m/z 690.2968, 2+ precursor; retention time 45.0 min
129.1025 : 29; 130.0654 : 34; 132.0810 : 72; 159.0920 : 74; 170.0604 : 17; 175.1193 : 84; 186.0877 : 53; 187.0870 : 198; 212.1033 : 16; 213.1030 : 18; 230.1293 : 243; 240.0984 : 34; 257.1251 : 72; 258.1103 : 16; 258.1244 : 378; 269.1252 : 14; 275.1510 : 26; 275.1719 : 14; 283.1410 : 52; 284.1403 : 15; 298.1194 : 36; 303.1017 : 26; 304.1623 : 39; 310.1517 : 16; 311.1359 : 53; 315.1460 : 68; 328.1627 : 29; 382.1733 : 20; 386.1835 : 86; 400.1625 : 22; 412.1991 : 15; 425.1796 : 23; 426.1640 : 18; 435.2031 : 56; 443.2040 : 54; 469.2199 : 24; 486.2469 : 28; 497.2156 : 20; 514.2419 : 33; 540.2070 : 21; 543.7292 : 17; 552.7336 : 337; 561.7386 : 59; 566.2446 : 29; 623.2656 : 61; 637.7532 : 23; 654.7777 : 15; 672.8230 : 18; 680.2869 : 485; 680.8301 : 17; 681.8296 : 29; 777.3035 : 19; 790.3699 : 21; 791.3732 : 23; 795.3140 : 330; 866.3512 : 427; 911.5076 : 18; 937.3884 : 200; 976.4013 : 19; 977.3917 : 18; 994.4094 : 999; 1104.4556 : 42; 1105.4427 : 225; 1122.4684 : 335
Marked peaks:
ion	m/z
y1 +R	175.1193
y2 +E	304.1623
y3 +M	435.2031
y4 +M	566.2446
y5 +G	623.2656
y6 +G	680.2869
y7 +D	795.3140
y8 +A	866.3512
y9 +A	937.3884
y10 +G	994.4094
y11 +Q	1122.4684
y11++	561.7386
y12++ +W	654.7777
b2 +AW	258.1244
b3 +Q	386.1835
b4 +G	443.2040
b5 +A	514.2419
y7-H2O	777.3035
y10-H2O	976.4013
y10-NH3	977.3917
y11-H2O	1104.4556
y11-NH3	1105.4427
y11-H2O++	552.7336
b5-NH3	497.2156
a2	230.1293
a5	486.2469
QG internal	186.0877
QGA internal	257.1251
AAD internal	258.1103
WQ internal	315.1460
QGAA internal	328.1627
Imm-W	159.0920
Sequence: AWQGAADGGMMER
Reliability: confident, 99%
Alternative assignments: none
Precursor mass error: +2.3 ppm | Intensity explained: 83% | Protein match: Scaffold attachment factor B1 isoform X2 (Safb, A0A9J7FZ43) | Protein's organism: Cricetulus griseus | Residues whose order the peaks leave open: none

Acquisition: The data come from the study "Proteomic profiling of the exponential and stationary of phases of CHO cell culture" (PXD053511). The sample under study is from Cricetulus griseus. The sample: strain: CHO-K1GS (non-antibody producing); material: cell pellet; medium: CD FortiCHO with 4 mM L-glutamine; treatment: cycloheximide before harvest; dose: 100 µg/ml for 5 min; time: 96 h (exponential phase). Protein cleavage by trypsin. Precursors were fragmented using HCD; instrument: Orbitrap Eclipse.